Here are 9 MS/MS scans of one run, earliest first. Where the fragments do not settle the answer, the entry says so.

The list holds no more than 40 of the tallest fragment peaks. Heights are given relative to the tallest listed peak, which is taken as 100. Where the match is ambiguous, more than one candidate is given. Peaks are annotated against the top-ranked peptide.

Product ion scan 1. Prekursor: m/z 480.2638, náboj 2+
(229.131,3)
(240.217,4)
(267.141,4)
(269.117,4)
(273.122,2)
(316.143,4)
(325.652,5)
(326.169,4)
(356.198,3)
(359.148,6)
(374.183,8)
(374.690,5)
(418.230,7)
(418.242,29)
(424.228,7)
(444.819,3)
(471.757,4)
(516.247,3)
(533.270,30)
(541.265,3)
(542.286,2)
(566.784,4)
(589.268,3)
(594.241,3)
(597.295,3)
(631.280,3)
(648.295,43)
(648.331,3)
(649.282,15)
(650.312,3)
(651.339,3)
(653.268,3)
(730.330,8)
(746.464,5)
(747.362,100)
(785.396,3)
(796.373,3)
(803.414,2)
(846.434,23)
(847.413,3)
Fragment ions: nothing assigned
Peptide: none found

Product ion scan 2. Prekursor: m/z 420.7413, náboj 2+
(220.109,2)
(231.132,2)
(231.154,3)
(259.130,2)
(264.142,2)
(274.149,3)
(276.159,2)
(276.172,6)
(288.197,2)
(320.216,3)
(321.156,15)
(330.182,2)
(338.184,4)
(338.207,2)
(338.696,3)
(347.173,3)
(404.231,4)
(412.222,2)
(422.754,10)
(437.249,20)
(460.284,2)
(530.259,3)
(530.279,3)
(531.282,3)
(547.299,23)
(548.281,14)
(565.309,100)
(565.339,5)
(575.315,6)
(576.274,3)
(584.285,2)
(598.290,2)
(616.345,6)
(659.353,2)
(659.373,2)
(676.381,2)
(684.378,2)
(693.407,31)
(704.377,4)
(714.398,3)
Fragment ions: nothing assigned
Peptide: no confident match

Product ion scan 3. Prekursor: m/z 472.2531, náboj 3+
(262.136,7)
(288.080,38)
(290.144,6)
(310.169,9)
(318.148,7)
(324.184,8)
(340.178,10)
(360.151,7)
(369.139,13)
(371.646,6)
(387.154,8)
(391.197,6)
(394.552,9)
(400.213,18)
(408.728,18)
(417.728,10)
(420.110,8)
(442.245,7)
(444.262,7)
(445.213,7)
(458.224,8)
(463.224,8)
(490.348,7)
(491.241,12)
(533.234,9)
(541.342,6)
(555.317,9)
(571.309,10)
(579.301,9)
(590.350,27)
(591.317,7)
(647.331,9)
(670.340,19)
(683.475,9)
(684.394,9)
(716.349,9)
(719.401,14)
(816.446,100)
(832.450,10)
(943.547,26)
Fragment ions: nothing assigned
Peptide: none found

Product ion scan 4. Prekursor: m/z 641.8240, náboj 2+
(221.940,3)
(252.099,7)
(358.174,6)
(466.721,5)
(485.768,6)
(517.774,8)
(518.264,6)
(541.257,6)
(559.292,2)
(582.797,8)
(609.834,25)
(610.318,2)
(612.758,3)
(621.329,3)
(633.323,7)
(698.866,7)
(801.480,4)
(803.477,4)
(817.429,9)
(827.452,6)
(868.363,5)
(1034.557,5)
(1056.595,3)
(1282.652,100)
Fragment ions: nothing assigned
Peptide: no peptide assigned

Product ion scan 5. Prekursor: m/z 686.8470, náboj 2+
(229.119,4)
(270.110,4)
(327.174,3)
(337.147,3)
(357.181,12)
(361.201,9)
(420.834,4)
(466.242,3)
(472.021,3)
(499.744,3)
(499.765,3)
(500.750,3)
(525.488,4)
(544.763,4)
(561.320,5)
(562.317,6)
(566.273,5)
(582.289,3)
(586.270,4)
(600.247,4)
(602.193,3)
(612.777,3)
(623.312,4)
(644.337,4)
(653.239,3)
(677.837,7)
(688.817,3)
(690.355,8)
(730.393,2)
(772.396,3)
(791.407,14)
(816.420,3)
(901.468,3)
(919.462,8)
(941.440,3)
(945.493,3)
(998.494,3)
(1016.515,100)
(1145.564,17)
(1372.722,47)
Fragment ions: nothing assigned
Peptide: none found

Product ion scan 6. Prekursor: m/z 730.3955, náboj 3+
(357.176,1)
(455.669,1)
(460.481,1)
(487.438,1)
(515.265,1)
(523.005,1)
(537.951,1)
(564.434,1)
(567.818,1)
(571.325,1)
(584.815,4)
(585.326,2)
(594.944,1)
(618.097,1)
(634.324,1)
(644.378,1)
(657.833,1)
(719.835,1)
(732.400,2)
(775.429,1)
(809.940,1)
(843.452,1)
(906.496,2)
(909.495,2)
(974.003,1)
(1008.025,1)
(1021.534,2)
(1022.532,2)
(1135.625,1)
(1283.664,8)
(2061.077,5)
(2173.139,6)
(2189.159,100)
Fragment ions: nothing assigned
Peptide: unknown

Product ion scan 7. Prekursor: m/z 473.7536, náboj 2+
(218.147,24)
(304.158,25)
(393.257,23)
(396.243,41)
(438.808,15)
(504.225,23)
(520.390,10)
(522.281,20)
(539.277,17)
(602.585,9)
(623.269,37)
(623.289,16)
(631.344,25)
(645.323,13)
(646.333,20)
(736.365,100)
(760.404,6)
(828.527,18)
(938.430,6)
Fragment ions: nothing assigned
Peptide: no confident match

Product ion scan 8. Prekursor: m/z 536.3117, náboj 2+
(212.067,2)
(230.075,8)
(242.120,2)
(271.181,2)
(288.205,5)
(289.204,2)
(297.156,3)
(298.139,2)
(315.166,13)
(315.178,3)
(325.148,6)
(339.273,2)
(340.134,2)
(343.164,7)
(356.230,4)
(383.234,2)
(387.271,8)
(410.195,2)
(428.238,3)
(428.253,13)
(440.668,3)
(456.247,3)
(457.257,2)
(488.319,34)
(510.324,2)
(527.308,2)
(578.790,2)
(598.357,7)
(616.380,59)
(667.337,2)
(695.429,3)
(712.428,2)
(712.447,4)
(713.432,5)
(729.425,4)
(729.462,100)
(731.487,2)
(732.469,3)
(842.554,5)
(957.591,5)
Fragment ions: nothing assigned
Peptide: none found

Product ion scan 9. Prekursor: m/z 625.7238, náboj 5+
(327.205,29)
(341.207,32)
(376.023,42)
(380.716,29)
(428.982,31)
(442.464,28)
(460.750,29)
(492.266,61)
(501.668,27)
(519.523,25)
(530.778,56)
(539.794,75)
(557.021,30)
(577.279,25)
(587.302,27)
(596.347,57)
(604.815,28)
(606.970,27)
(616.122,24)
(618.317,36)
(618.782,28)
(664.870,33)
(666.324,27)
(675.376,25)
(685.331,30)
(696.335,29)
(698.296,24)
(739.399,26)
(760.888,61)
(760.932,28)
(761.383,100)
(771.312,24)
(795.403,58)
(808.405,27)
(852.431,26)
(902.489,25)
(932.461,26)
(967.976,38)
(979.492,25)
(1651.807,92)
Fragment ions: nothing assigned
Peptide: unknown

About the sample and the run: This sample is of Brucella abortus origin. The sample: material: cell lysate; extract: Strep-tag affinity pull-down of MpcA (MagStrep XT beads). Digest: trypsin. Source instrument: timsTOF Pro.